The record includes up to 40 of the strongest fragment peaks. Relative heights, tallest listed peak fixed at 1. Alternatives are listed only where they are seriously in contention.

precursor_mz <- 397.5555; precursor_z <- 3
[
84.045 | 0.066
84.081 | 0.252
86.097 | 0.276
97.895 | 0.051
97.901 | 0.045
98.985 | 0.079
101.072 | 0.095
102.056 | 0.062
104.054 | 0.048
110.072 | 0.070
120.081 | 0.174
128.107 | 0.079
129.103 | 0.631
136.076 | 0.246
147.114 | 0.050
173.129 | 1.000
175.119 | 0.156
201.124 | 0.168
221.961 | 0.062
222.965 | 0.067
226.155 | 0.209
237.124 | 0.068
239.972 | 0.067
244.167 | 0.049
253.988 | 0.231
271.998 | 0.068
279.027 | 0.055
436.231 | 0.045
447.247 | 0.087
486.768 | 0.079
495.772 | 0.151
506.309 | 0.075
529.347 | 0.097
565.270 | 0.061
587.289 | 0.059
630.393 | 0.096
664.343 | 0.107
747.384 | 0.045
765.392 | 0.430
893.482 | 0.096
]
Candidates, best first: {"TVPKTVENFR": "99%"}
Mods: none | Elemental formula: C53H87N15O16 | Mass error: -0.7 ppm | Explained intensity: 54% | Bond coverage: 7 of 9 | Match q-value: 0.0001 | From protein: Peptidyl-prolyl cis-trans isomerase CYP20-1 (CYP20-1, Q9SP02) | Measured neutral mass: 1189.645 Da | Residues the ladder does not order: T1-V2, N8-F9
Peak labels:
y_1	175.119
y_3	436.231
y_4	565.270
y_5	664.343
y_6	765.392
y_7	893.482
y_7 2+	447.247
y_8 2+	495.772
b_2	201.124
y_6-H2O	747.384
y_8-H2O 2+	486.768
a_2	173.129
int(PK)	226.155
imm E-H2O	84.045
imm K-NH3	84.081
imm E	102.056
imm F	120.081

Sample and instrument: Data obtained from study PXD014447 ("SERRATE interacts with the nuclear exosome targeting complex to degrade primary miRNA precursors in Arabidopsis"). The sample comes from Arabidopsis thaliana. Proteins were proteolysed with trypsin. Spectrometer: Q Exactive.